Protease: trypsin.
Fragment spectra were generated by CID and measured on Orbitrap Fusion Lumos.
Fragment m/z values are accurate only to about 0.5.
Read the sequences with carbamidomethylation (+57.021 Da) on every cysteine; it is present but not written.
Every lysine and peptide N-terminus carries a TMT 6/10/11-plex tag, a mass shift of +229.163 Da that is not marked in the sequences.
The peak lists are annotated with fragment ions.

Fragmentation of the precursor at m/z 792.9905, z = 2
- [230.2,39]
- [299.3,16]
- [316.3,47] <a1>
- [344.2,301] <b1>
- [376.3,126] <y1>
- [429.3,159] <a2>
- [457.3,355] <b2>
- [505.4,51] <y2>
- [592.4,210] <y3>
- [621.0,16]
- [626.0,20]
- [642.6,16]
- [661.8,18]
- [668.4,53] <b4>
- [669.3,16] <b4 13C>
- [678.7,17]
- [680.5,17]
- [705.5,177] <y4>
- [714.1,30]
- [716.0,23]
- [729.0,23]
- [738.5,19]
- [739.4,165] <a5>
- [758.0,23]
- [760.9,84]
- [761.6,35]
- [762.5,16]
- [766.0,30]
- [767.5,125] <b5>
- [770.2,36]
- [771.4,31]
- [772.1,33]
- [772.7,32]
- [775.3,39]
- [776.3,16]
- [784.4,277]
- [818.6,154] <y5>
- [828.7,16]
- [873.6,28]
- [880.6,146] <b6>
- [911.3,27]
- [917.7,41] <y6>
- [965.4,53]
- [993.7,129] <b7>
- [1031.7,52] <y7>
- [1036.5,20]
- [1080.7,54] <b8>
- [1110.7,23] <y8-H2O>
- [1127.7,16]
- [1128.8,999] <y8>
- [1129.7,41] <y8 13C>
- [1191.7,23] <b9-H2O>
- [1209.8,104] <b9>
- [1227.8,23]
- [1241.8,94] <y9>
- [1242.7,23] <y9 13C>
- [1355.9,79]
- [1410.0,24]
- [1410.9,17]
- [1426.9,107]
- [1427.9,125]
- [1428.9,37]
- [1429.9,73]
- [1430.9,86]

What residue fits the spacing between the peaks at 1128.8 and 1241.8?
The match is leucine or isoleucine (L/I): gap 113.0, residue mass 113.1.

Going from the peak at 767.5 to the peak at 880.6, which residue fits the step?
That is a gap of 113.1, so it matches leucine or isoleucine (L/I) (residue mass 113.1).

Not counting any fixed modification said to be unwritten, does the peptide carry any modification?
None.

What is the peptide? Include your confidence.
1. NLPNVIISEK (0.99)

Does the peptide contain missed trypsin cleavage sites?
Count: 0.

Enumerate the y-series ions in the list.
y1, y2, y3, y4, y5, y6, y7, y8 and y9.

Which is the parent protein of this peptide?
U3 small nucleolar RNA-associated protein 14 homolog C (UTP14C, Q5TAP6), residues 662 to 671.